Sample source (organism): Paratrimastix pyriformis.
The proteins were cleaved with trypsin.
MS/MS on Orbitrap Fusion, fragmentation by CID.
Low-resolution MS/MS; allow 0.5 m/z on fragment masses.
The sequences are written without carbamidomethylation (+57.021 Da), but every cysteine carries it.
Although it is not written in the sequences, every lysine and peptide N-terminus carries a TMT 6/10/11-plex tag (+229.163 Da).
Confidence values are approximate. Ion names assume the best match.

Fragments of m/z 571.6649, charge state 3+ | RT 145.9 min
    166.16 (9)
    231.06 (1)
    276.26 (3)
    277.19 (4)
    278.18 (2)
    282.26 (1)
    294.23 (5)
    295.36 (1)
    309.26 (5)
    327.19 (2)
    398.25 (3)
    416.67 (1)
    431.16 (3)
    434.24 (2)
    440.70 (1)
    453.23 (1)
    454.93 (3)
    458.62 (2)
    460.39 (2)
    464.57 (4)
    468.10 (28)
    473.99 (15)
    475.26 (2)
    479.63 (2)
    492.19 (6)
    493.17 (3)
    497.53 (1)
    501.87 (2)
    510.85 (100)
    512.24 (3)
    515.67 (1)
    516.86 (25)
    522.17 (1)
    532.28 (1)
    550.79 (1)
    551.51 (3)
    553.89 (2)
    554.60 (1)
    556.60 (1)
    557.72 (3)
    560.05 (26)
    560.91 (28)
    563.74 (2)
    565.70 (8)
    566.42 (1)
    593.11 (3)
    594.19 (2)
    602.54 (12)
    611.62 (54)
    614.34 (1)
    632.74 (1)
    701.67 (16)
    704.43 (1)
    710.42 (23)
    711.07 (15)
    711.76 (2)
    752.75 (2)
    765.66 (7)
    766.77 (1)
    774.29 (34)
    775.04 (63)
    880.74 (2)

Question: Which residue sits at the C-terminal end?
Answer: That is phenylalanine (F).

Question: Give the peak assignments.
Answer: y1 (166.16), y2 (294.23), y4 (492.19), b5^2 (398.25), b6^2 (454.93), b7^2 (510.85), b8^2 (560.91), b9^2 (611.62), b11^2 (710.42), b12^2 (774.29), y2-H2O (276.26), y2-NH3 (277.19), b9-H2O^2 (602.54), b11-H2O^2 (701.67), b12-H2O^2 (765.66), precursor-H2O^3 (565.70)

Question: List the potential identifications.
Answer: DVITHLLVTPTQF 99%

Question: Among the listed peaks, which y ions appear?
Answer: y1, y2 and y4.

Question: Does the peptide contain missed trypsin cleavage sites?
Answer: There are none.